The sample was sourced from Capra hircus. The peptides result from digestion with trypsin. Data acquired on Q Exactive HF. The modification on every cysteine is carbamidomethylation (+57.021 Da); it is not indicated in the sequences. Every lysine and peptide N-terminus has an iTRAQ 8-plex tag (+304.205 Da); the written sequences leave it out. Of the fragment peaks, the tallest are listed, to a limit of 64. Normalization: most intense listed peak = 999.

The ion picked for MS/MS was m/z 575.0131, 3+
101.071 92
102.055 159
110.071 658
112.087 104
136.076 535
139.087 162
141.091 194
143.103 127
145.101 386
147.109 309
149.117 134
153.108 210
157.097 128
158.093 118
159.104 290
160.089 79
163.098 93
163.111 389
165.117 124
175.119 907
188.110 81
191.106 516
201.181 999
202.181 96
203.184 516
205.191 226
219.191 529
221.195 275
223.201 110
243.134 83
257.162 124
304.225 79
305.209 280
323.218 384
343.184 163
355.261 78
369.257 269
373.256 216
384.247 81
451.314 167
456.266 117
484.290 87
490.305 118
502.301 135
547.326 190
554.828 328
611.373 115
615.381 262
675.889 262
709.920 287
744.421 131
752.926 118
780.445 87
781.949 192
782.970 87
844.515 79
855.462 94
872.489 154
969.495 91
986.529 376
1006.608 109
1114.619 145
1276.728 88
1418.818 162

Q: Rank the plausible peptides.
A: KNQELEVVR (99%)

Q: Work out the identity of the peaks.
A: 101.071 [Q immonium] | 102.055 [E immonium] | 112.087 [R-NH3 immonium] | 158.093 [y1-NH3] | 175.119 [y1] | 257.162 [y2-NH3] | 369.257 [b1++] | 373.256 [y3] | 484.290 [y4-H2O] | 490.305 [b3++] | 502.301 [y4] | 554.828 [b4++] | 611.373 [b5++] | 615.381 [y5] | 675.889 [b6++] | 744.421 [y6] | 855.462 [y7-NH3] | 872.489 [y7] | 969.495 [y8-NH3] | 986.529 [y8]

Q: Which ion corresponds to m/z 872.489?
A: m/z 872.489 is y7: the last 7 residues (QELEVVR), charge 1+.